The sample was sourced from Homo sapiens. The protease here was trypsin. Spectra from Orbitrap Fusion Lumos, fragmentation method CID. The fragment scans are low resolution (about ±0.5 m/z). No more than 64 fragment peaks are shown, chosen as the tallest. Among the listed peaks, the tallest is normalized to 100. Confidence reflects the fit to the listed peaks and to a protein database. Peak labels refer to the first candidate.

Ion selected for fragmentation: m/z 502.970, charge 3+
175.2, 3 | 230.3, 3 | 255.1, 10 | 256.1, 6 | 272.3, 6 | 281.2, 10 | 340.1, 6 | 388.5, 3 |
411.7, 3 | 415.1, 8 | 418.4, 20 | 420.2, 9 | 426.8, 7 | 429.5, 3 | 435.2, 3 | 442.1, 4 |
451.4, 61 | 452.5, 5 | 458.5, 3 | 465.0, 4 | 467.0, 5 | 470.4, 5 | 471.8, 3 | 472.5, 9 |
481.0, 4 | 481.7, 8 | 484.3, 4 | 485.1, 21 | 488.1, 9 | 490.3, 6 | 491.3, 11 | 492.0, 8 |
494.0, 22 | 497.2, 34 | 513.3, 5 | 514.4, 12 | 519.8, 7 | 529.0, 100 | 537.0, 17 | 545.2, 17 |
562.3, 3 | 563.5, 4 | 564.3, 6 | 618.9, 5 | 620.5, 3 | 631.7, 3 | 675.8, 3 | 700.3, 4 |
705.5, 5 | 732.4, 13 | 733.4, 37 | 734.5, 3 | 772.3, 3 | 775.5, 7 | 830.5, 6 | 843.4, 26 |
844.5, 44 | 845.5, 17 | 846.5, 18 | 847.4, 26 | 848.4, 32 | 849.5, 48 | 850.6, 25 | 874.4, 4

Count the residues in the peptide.
8 residues in total.

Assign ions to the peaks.
451.4 y_1 +K[TMTpro], 564.3 y_2 +L, 420.2 y_4(2+) +C[Carbamidomethyl]N, 545.2 y_7(2+) +PPG, 418.4 b_1 +[TMTpro]-I, 415.1 b_5(2+), 472.5 b_6(2+) +N, 529.0 b_7(2+) +L, 452.5 y_1 iso1

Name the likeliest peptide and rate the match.
[TMTpro]-IPPGC[Carbamidomethyl]NLK[TMTpro]
Estimated confidence: high

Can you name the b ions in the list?
b1, b5, b6 and b7.

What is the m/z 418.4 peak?
m/z 418.4 corresponds to b_1, i.e. the first residue (I), charge 1+.

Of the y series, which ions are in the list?
y1, y2, y4 and y7.

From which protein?
Mothers against decapentaplegic homolog 2 (SMAD2, Q15796), residues 376 to 383; it is shared, with other genes numbering 1.